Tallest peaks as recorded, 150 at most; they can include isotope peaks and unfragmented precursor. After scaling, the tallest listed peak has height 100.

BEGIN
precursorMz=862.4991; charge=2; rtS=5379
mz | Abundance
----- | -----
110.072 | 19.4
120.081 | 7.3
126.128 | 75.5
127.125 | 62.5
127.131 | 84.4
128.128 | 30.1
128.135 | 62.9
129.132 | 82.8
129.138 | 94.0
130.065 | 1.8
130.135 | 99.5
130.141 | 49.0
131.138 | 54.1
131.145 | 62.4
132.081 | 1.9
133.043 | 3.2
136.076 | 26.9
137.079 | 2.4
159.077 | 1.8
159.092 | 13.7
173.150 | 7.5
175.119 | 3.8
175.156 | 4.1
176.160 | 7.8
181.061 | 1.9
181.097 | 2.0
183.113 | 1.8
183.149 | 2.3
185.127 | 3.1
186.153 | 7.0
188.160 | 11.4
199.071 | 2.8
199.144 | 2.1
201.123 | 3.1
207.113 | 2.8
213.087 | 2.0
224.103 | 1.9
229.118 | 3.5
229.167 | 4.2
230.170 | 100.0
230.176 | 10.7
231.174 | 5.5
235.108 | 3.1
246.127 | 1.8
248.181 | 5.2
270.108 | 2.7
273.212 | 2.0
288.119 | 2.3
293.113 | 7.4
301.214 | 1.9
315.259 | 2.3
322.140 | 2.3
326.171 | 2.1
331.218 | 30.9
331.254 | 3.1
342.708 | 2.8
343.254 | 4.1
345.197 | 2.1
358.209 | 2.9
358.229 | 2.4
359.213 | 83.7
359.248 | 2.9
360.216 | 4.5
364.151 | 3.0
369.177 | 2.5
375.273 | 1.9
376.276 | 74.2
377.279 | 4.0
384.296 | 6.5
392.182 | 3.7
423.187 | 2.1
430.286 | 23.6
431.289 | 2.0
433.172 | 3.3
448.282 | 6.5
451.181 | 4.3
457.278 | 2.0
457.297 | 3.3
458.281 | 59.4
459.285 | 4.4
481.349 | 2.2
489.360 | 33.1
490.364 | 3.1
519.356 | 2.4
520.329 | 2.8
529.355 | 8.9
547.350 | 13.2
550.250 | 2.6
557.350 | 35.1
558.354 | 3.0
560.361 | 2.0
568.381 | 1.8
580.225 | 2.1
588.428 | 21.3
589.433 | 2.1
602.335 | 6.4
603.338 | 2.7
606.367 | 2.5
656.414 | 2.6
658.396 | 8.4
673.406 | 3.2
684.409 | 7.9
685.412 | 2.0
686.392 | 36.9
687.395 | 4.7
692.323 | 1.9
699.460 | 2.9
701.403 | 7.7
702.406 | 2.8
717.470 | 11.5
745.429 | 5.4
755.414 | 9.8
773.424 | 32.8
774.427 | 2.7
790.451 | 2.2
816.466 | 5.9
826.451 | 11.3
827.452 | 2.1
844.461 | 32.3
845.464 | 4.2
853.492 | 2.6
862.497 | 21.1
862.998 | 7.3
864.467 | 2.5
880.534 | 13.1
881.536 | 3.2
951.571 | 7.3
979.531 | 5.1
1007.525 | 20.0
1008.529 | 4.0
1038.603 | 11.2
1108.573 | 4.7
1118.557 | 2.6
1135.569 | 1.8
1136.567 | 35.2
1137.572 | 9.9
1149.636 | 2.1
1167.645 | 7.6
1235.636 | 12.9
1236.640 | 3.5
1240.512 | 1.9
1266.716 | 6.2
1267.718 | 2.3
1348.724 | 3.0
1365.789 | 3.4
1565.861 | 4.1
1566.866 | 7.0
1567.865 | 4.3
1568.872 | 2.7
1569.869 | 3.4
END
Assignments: 126.128 (reporter ion), 127.125 (reporter ion), 127.131 (reporter ion), 128.128 (reporter ion), 128.135 (reporter ion), 129.132 (reporter ion), 129.138 (reporter ion), 130.135 (reporter ion), 130.141 (reporter ion), 131.138 (reporter ion), 131.145 (reporter ion), 136.076 (Imm-Y), 137.079 (Imm-Y isotope), 159.077 (int. SA), 199.144 (int. VV), 201.123 (int. VE-CO), 207.113 (int. AY-CO), 229.118 (int. VE), 230.170 (tag ion), 231.174 (tag ion isotope), 235.108 (int. AY), 270.108 (int. ESA-H2O), 288.119 (int. ESA), 293.113 (int. YE), 322.140 (int. SAY), 331.218 (a1), 359.213 (b1), 359.248 (y1-NH3), 360.216 (b1 isotope), 364.151 (int. AYE), 376.276 (y1), 377.279 (y1 isotope), 392.182 (int. YEV), 430.286 (a2), 431.289 (a2 isotope), 451.181 (int. ESAY), 458.281 (b2), 459.285 (b2 isotope), 489.360 (y2), 490.364 (y2 isotope), 529.355 (a3), 557.350 (b3), 558.354 (b3 isotope), 588.428 (y3), 589.433 (y3 isotope), 658.396 (a4), 686.392 (b4), 687.395 (b4 isotope), 699.460 (y4-H2O), 717.470 (y4), 745.429 (a5), 755.414 (b5-H2O), 773.424 (b5), 774.427 (b5 isotope), 816.466 (a6), 826.451 (b6-H2O), 827.452 (b6-H2O isotope), 844.461 (b6), 845.464 (b6 isotope), 853.492 (parent-H2O^2), 862.497 (parent^2), 862.998 (parent^2 isotope), 880.534 (y5), 881.536 (y5 isotope), 951.571 (y6), 979.531 (a7), 1007.525 (b7), 1008.529 (b7 isotope), 1038.603 (y7), 1108.573 (a8), 1118.557 (b8-H2O), 1136.567 (b8), 1137.572 (b8 isotope), 1149.636 (y8-H2O), 1167.645 (y8), 1235.636 (b9), 1236.640 (b9 isotope), 1266.716 (y9), 1267.718 (y9 isotope), 1348.724 (b10), 1365.789 (y10)
Suggested sequence: [+229.1629]-Q[+0.9840]VVESAYEVIK[+229.1629] (confident, 99%)
Modifications: a TMT 6/10/11-plex tag on the N-terminus, deamidation on Q1 and a TMT 6/10/11-plex tag on K11
Elemental formula: C73[13C]8H132N14[15N]2O24
Calculated mass: 1722.9809 Da
Precursor mass error: +1.6 ppm
Intensity explained: 86%
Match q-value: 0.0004
Protein: L-lactate dehydrogenase A chain (LDHA, P00338)
Position in protein: 233-243

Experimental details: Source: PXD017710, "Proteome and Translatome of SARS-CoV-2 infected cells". The sample derives from Homo sapiens. Sample conditions: run type: fraction series; material: cells; fraction: 3. Proteins were subjected to digestion with trypsin. Instrument: Q Exactive HF, HCD.